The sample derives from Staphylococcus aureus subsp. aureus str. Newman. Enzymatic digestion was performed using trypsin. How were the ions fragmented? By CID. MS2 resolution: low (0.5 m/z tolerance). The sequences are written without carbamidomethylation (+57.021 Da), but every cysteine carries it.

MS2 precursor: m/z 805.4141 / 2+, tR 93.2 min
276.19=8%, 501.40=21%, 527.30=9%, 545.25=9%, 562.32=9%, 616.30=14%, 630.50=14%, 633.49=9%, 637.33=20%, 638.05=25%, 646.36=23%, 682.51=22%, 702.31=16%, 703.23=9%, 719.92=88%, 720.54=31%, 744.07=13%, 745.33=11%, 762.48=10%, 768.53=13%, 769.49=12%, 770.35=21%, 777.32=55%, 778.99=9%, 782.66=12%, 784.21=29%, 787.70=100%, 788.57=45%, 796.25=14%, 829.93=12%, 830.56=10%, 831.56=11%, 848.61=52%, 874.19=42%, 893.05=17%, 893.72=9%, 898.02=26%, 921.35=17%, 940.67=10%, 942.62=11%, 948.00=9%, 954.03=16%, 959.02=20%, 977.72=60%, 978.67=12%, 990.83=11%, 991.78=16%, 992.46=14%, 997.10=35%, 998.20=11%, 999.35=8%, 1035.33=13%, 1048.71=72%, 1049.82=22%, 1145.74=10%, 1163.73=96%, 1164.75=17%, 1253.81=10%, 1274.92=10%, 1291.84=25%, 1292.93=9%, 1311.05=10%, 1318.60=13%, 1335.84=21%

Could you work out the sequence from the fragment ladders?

For the precursor at m/z 805.4141 in charge state 2+, the neutral mass is 1608.814 Da.

In the y series, reading runs from the C-terminus and begins at water plus a proton (19.018):
y ion 501.40: +482.38 = a stretch that the mass alone does not identify
y ion 630.50: +129.10 = E
y ion 848.61: +218.11 = a mass that would fit A + F, or A + M(+15.99), or M + S
y ion 977.72: +129.11 = E
y ion 1048.71: +70.99 = A
y ion 1163.73: +115.02 = D
y ion 1291.84: +128.11 = K/Q
What is left from the last y ion to MH+: 317.98 = a stretch that the mass alone does not identify

b series from the N-terminal end, starting value H+ (1.007):
b ion 562.32: +561.31 = a stretch that the mass alone does not identify
b ion 633.49: +71.17 = A
b ion 762.48: +128.99 = E
b ion 1335.84: +573.36 = a stretch that the mass alone does not identify
Between the last b ion and the whole peptide (MH+ - H2O): 255.97 = a mass that would fit K/Q + K/Q

Joining the ladders at b 1335.84 and y 501.40: 226.41 = a mass that would fit E + P, or L/I + L/I

Reading, N- to C-terminus: [317.98 Da](K/Q)DAE[218.11 Da]E[226.41 Da][255.97 Da] (unresolved stretches are given as masses).

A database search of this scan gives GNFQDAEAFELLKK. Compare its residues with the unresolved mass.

317.98 Da is GNF, whose residues add up to 318.133.
218.11 Da is AF, whose residues add up to 218.106.
226.41 Da is LL, whose residues add up to 226.168.
255.97 Da is KK, whose residues add up to 256.190.
Its calculated mass is 1608.815 Da, and the precursor gives 1608.814.

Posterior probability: 0.99
Ion assignments: [(501.40, "y4"), (630.50, "y5"), (848.61, "y7"), (977.72, "y8"), (1048.71, "y9"), (1163.73, "y10"), (1291.84, "y11"), (719.92, "y12 2+"), (562.32, "b5"), (633.49, "b6"), (762.48, "b7"), (1335.84, "b12"), (831.56, "y7-NH3"), (1145.74, "y10-H2O"), (545.25, "b5-NH3"), (616.30, "b6-NH3"), (745.33, "b7-NH3"), (1318.60, "b12-NH3"), (777.32, "y13 2+ or y6"), (978.67, "y8 isotope"), (1049.82, "y9 isotope"), (1164.75, "y10 isotope"), (1292.93, "y11 isotope")]